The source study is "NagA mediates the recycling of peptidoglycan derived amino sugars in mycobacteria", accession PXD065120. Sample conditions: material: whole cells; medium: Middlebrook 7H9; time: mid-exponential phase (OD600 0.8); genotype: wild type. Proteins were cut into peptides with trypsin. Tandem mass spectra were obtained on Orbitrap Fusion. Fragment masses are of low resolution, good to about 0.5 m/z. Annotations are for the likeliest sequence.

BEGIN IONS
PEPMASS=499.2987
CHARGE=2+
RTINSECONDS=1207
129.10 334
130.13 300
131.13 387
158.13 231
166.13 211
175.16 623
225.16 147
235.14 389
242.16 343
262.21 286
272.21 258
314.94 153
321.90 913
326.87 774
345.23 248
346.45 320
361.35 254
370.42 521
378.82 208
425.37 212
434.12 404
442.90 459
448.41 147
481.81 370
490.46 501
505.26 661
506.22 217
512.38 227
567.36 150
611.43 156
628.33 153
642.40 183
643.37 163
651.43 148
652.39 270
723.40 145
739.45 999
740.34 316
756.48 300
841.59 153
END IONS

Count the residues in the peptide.
Residue count: 8.

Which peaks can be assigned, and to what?
175.16	y1
272.21	y2
628.33	y5
314.94	y5++
756.48	y6
378.82	y6++
442.90	y7++
242.16	b2
158.13	y1-NH3
512.38	y4-NH3
611.43	y5-NH3
225.16	b2-NH3
490.46	parent-H2O++

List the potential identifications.
LQQVTRPR (0.99)